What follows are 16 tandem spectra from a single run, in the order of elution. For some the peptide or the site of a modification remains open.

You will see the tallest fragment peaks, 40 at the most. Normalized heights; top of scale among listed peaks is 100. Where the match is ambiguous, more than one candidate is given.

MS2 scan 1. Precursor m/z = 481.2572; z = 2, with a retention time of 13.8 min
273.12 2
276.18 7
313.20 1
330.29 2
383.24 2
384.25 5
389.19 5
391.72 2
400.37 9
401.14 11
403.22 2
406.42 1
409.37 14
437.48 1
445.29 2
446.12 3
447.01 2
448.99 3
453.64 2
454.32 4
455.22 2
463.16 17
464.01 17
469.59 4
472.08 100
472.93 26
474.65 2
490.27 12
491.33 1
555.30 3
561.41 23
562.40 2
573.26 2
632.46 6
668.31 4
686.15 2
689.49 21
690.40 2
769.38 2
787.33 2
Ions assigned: y2 +TR at 276.18; y3 +I at 389.19; y4 +T at 490.27; y5 +A at 561.41; y6 +A at 632.46; y7 +G at 689.49; y8++ +Q at 409.37; b4 at 330.29; b5 +A at 401.14; b9 at 787.33; y8-H2O++ at 400.37; b5-H2O at 383.24; b5-NH3 at 384.25; b6-H2O at 454.32; b7-H2O at 555.30; b8-H2O at 668.31; y4 iso1 at 491.33; y5 iso1 at 562.40; y7 iso1 at 690.40
Ranked matches:
* SGQGAATITR (0.99)
Explained intensity: 41%; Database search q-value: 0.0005; Stretches of unproven order: S1-G2

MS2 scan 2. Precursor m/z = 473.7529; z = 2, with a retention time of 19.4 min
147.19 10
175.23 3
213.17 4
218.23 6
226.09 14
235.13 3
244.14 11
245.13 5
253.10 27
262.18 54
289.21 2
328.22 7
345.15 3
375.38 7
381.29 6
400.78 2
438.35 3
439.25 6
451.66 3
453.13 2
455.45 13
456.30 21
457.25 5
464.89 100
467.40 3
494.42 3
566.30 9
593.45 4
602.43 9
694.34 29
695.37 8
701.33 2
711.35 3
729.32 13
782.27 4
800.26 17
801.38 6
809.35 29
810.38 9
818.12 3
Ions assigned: y1 +K at 147.19; y2 +A at 218.23; y3 +Y at 381.29; y4 +L at 494.42; y5 +V at 593.45; y6 +T at 694.34; y7 +D at 809.35; b2 +HD at 253.10; b4 +TV at 453.13; b5 +L at 566.30; b6 +Y at 729.32; b7 +A at 800.26; b2-H2O at 235.13; b6-H2O at 711.35; b7-H2O at 782.27; a6 at 701.33; precursor-H2O++ at 464.89; y6 iso1 at 695.37; b7 iso1 at 801.38; y7 iso1 at 810.38
Ranked matches:
* HDTVLYAK (0.99)
Explained intensity: 62%; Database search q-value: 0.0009; Stretches of unproven order: none

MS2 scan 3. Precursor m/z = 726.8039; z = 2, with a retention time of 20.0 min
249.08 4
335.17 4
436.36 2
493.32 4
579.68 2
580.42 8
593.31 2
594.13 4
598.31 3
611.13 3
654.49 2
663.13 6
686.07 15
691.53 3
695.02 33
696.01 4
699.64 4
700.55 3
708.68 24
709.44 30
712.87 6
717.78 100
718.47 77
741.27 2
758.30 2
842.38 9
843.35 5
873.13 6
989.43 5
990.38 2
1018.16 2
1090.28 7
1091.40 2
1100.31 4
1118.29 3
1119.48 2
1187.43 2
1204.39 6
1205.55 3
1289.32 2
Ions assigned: y5 at 493.32; y6 +S at 580.42; y7 +D at 695.02; y8 +F at 842.38; y11 +NTM[Oxidation] at 1204.39; b2 +M[Oxidation]T at 249.08; b5 +NTM[Oxidation] at 611.13; b6 +F at 758.30; b7 +D at 873.13; b10 +SGT at 1118.29; b5-H2O at 593.31; b5-NH3 at 594.13; b6-NH3 at 741.27; b10-H2O at 1100.31; precursor-H2O++ at 717.78; y7 iso1 at 696.01; y8 iso1 at 843.35; b10 iso1 at 1119.48
Ranked matches:
* M[Oxidation]TNTM[Oxidation]FDSGTSTK (0.99)
Explained intensity: 49%; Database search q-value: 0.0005; Stretches of unproven order: M1-T2, N3-M5, G9-T10, S11-K13

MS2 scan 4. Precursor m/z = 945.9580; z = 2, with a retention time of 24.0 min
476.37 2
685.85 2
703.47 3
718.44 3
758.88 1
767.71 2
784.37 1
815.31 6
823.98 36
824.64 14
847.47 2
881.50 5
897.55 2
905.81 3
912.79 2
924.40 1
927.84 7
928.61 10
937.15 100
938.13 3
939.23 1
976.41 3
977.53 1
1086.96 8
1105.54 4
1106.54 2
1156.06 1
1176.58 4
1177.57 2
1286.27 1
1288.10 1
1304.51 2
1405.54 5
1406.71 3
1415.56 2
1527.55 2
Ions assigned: y4 at 476.37; y6 +NK at 718.44; y7 +E at 847.47; y8 +E at 976.41; y9 +E at 1105.54; y10 +A at 1176.58; y12 +TQ at 1405.54; y12++ at 703.47; y13++ +K at 767.71; y14++ +L at 823.98; y15++ +D at 881.50; b12 at 1415.56; b8-H2O at 897.55; precursor-H2O++ at 937.15; y8 iso1 at 977.53; y9 iso1 at 1106.54; y10 iso1 at 1177.57; y12 iso1 at 1406.71
Ranked matches:
* EDLKTQAEEENKETAR (0.99)
Explained intensity: 73%; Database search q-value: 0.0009; Stretches of unproven order: T5-Q6, N11-K12, E13-R16

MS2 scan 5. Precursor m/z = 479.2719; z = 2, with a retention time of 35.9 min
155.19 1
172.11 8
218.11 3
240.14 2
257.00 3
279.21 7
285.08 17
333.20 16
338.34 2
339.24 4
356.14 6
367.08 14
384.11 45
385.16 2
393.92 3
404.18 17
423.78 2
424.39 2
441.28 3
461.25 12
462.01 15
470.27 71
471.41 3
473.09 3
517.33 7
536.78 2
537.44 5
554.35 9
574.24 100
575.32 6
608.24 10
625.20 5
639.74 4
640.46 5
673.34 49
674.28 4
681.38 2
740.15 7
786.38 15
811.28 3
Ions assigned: y2 +AK at 218.11; y3 +D at 333.20; y4 +A at 404.18; y5 +I at 517.33; y6 +G at 574.24; y7 +V at 673.34; y8 +L at 786.38; y8++ at 393.92; b2 +GN at 172.11; b3 +L at 285.08; b4 +V at 384.11; b5 +G at 441.28; b6 +I at 554.35; b7 +A at 625.20; b8 +D at 740.15; b9 +A at 811.28; b4-NH3 at 367.08; b7-NH3 at 608.24; a3 at 257.00; a4 at 356.14; precursor-H2O++ at 470.27; b4 iso1 at 385.16; y6 iso1 at 575.32; y7 iso1 at 674.28
Ranked matches:
* GNLVGIADAK (0.99)
Explained intensity: 86%; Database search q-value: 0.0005; Stretches of unproven order: G1-N2

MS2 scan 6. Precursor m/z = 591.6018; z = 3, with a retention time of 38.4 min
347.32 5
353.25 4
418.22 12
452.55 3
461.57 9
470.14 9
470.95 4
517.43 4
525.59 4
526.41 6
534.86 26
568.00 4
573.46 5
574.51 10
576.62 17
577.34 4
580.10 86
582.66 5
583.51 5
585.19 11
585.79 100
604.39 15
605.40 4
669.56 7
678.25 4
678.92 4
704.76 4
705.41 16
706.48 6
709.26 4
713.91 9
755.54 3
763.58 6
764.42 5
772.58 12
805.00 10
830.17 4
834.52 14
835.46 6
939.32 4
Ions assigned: y3 +TVK at 347.32; y5 +WA at 604.39; y6 +T at 705.41; y6++ at 353.25; y7 +E at 834.52; y13++ at 772.58; y14++ +D at 830.17; b6 at 709.26; b8 +TE at 939.32; b8++ at 470.14; b9++ +E at 534.86; b10++ +T at 585.19; b11++ +W at 678.25; b12++ +A at 713.91; b14-H2O++ at 805.00; y4 or y7++ at 418.22; b8-H2O++ or b8-NH3++ at 461.57; b10-H2O++ or b10-NH3++ at 576.62; y5 iso1 at 605.40; y6 iso1 at 706.48; y7 iso1 at 835.46
Ranked matches:
* NDNHPMTEETWATVK (0.99)
Explained intensity: 43%; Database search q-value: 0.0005; Stretches of unproven order: N3-M6, T7-E8, T13-K15

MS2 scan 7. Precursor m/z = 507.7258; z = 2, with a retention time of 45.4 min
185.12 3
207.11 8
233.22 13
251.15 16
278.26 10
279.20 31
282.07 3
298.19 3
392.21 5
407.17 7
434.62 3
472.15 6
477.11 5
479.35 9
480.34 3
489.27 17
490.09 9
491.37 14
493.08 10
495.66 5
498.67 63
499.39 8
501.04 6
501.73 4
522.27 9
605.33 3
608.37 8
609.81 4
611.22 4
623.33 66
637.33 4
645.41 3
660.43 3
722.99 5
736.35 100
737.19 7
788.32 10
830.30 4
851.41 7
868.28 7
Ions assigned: y2 +MK at 278.26; y3 +E at 407.17; y4 +D at 522.27; y5 +T at 623.33; y6 +I at 736.35; y7 +D at 851.41; b2 +YD at 279.20; b3 +I at 392.21; b4 +T at 493.08; b5 +D at 608.37; b7 +EM at 868.28; y5-H2O at 605.33; a2 at 251.15; precursor-H2O++ at 498.67
Ranked matches:
* YDITDEMK (0.99)
Explained intensity: 68%; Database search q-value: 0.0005; Stretches of unproven order: none

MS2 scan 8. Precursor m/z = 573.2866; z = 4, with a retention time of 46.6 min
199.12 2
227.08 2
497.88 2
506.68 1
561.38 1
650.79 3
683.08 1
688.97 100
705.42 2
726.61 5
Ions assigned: y18+++ at 726.61; b2 +LI at 227.08; a2 at 199.12; y17+++ or b6 at 688.97
Ranked matches:
* LIDAM[Oxidation]EHPEKPEYANFTIR (0.60)

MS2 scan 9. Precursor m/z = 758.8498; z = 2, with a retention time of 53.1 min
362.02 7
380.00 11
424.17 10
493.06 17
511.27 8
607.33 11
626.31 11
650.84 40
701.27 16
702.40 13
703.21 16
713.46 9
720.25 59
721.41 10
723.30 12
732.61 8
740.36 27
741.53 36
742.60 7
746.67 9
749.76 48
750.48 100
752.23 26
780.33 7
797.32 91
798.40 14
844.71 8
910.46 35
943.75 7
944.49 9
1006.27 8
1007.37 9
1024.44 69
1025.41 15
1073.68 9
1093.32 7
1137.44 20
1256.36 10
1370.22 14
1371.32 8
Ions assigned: y3 +YNK at 424.17; y4 +S at 511.27; y5 +D at 626.31; y6 +N at 740.36; y7 +G at 797.32; y8 +L at 910.46; y9 +N at 1024.44; y10 +L at 1137.44; y11++ +Y at 650.84; y12++ +T at 701.27; b3 +DTY at 380.00; b4 +L at 493.06; b5 +N at 607.33; b6 +L at 720.25; b9 +GND at 1006.27; b10 +S at 1093.32; b11 +Y at 1256.36; y6-NH3 at 723.30; y7-NH3 at 780.33; y9-NH3 at 1007.37; b3-H2O at 362.02; b6-NH3 at 703.21; precursor-H2O++ at 749.76; b6 iso1 at 721.41; y7 iso1 at 798.40; y9 iso1 at 1025.41
Ranked matches:
* DTYLNLGNDSYNK (0.99)
Explained intensity: 69%; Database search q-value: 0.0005; Stretches of unproven order: N12-K13

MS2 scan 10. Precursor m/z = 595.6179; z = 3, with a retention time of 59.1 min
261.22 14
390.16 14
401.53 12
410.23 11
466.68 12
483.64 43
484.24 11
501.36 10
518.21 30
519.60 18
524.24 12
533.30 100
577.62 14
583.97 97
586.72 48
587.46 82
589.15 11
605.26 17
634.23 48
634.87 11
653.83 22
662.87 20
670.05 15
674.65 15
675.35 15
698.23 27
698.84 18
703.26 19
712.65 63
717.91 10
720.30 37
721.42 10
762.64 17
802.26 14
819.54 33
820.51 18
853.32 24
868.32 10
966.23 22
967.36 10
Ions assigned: y2 +NK at 261.22; y3 +E at 390.16; y7 at 720.30; y8++ +V at 410.23; y9++ +I at 466.68; y13++ at 670.05; b8 at 853.32; b9++ +I at 483.64; b10++ +V at 533.30; b13++ +DSG at 662.87; b14++ +A at 698.23; y7-NH3 at 703.26; b10-H2O++ at 524.24; b13-H2O++ at 653.83; y5 or b5 at 518.21; y6 or b6 at 605.26; b12++ or y12++ at 634.23; y7 iso1 at 721.42
Ranked matches:
* EM[Oxidation]GLASTFIVDSGAENK (0.99)
Explained intensity: 46%; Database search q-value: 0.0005; Stretches of unproven order: E1-L4, A5-F8, D11-G13, N16-K17

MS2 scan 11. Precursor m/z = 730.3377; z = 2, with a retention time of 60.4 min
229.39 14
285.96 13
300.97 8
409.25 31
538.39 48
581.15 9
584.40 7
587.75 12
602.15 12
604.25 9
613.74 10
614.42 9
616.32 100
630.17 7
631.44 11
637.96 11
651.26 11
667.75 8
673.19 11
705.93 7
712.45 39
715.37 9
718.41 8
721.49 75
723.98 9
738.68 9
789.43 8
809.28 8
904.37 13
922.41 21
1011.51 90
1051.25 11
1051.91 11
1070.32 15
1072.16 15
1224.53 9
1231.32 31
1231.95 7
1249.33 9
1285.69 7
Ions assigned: y3 +SFR at 409.25; y4 +E at 538.39; y5 +I at 651.26; y9 at 1011.51; y10++ +Y at 587.75; y11 +G at 1231.32; y11++ at 616.32; y12++ +I at 673.19; b2 +DI at 229.39; b3 +G at 285.96; b8 at 809.28; b9 +I at 922.41; b10 +E at 1051.25; b12 +SF at 1285.69; b9-H2O at 904.37; precursor-H2O++ at 721.49
Ranked matches:
* DIGYGDTSIESFR (0.99)
Explained intensity: 66%; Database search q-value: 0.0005; Stretches of unproven order: G5-S8, S11-F12

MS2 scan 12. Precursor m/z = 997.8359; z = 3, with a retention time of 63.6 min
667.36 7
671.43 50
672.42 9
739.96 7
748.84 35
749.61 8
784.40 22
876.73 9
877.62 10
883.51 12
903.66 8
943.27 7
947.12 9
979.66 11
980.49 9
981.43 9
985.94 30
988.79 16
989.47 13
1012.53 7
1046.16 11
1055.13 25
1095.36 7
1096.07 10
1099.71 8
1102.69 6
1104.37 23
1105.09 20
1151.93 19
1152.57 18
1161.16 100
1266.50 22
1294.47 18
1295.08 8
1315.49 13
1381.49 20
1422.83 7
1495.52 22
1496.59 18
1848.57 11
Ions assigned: y7 at 671.43; y8 +I at 784.40; y9 +V at 883.51; y10 +E at 1012.53; y11 +S at 1099.71; y15++ at 748.84; y19++ at 943.27; b13 at 1495.52; b16++ +PVN at 903.66; b17++ +S at 947.12; b19++ +SE at 1055.13; b20++ +V at 1104.37; b21++ +I at 1161.16; b24++ +PAV at 1294.47; y15-H2O++ at 739.96; b8-NH3 at 989.47; b18-H2O++ at 981.43; b19-H2O++ at 1046.16; b20-H2O++ at 1095.36; b21-H2O++ at 1151.93; y7 iso1 at 672.42; b13 iso1 at 1496.59
Ranked matches:
* DIQTYHTFTGTTEPVNSSEVIPAVTGVK (0.90)
Explained intensity: 65%; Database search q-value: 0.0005; Stretches of unproven order: D1-T9, G10-E13, P14-N16, P22-V24, T25-K28

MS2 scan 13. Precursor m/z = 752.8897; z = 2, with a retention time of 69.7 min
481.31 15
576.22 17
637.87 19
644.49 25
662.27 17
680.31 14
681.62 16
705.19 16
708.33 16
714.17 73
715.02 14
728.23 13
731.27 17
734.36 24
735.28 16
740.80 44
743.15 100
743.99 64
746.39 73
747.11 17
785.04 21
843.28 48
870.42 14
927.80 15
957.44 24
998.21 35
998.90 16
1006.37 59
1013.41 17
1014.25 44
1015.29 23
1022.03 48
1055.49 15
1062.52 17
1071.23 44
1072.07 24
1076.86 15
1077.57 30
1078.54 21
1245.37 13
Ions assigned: y6 at 680.31; y7 +Y at 843.28; y8 +Y at 1006.37; y9 +A at 1077.57; b7 at 662.27; b12 at 1245.37; b6-H2O at 481.31; y9 iso1 at 1078.54
Ranked matches:
* GLGSLAYYADYALK (0.90)
Explained intensity: 19%; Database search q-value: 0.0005; Stretches of unproven order: G1-L5, A9-A12, L13-K14

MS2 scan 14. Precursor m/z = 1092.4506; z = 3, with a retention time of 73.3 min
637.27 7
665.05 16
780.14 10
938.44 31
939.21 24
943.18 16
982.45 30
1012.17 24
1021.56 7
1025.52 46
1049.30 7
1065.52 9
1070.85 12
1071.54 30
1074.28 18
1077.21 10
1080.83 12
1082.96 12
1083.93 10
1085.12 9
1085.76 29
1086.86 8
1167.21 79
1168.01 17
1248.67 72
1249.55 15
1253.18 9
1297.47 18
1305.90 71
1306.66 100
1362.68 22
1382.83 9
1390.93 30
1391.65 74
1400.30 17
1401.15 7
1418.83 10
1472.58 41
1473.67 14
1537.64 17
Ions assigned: y9 at 1077.21; y16++ at 938.44; y17++ +M[Oxidation] at 1012.17; y18++ +M[Oxidation] at 1085.76; y19++ +Y at 1167.21; y20++ +Y at 1248.67; y21++ +D at 1305.90; y22++ +I at 1362.68; y23++ +G at 1390.93; y24++ +Y at 1472.58; y24+++ at 982.45; b6 at 665.05; b7 +D at 780.14; b8 +Y at 943.18; b10 +YM[Oxidation] at 1253.18; b11 +M[Oxidation] at 1400.30; a6 at 637.27; b11 iso1 at 1401.15
Ranked matches:
* MAEYGIDYYM[Oxidation]M[Oxidation]PTSDFHNSEYAADFFK (0.90)
Explained intensity: 52%; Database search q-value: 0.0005; Stretches of unproven order: M1-E3, P12-N18, S19-K27

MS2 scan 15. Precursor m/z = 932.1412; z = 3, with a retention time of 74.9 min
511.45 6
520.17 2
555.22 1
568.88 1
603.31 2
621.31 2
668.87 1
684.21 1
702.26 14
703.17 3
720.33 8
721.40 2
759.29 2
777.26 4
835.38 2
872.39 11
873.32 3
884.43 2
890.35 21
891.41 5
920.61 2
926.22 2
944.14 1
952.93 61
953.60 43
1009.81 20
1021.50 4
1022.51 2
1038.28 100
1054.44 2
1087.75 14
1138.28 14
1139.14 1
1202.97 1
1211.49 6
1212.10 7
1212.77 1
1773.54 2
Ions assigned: y10 at 1021.50; y10++ at 511.45; y18++ at 952.93; y19++ +I at 1009.81; y20++ +G at 1038.28; y22++ +TV at 1138.28; y23++ +F at 1212.10; y25+++ +EV at 884.43; b5 at 520.17; b6 +T at 621.31; b7 +V at 720.33; b8 +G at 777.26; b9 +I at 890.35; b7-H2O at 702.26; b8-H2O at 759.29; b9-H2O at 872.39; y21++ or b21-H2O++ at 1087.75; precursor-H2O+++ at 926.22; b7-H2O iso1 at 703.17; b7 iso1 at 721.40; b9-H2O iso1 at 873.32; b9 iso1 at 891.41; y10 iso1 at 1022.51
Ranked matches:
* SGEVFTVGIPQDLDSLDPHIAQAAGTR (0.90)
Explained intensity: 82%; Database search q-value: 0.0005; Stretches of unproven order: S1-G2, E3-V4, P10-D17, P18-R27

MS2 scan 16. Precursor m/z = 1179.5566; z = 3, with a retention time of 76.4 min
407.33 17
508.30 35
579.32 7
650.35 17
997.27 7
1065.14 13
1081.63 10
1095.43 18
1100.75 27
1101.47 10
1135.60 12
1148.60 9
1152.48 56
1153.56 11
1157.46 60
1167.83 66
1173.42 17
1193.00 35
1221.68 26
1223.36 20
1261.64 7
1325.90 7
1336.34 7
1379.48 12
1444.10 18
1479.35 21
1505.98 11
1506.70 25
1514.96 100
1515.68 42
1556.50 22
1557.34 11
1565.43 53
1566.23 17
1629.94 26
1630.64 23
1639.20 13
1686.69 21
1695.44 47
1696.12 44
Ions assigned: y3 +FIK at 407.33; y4 +T at 508.30; y5 +A at 579.32; y6 +A at 650.35; y10 at 1095.43; y11 +G at 1152.48; b9 at 997.27; b21++ at 1100.75; b22++ +L at 1157.46; b23++ +A at 1193.00; b24++ +G at 1221.68; b26++ +DN at 1336.34; b27++ +S at 1379.48; b28++ +E at 1444.10; b29++ +A at 1479.35; b30++ +A at 1514.96; b31++ +T at 1565.43; b32++ +F at 1639.20; b33++ +I at 1695.44; y25-H2O++ at 1261.64; b22-H2O++ at 1148.60; b33-H2O++ at 1686.69; b15 or b31-H2O++ at 1556.50; y32++ or b32-H2O++ at 1630.64; precursor-H2O+++ at 1173.42; y11 iso1 at 1153.56
Ranked matches:
* YLDTFNDGATNTAATEEMIAALAGDNSEAATFIK (0.90)
Explained intensity: 69%; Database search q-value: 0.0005; Stretches of unproven order: Y1-A9, T10-A21, D25-N26

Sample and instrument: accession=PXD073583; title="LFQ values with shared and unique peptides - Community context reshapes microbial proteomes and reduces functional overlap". Cell pellets sonicated, proteins separated by SDS-PAGE with in-gel digestion, or S-Trap plus basic pH reversed-phase fractionation for pairwise pellets; supernatants enriched with StrataClean beads then gel. C18 nanoLC, CID data-dependent MS/MS on LTQ Orbitrap, Velos Pro or Elite. Digested with trypsin. The spectra were recorded with CID fragmentation. Fragment masses are of low resolution, good to about 0.5 m/z.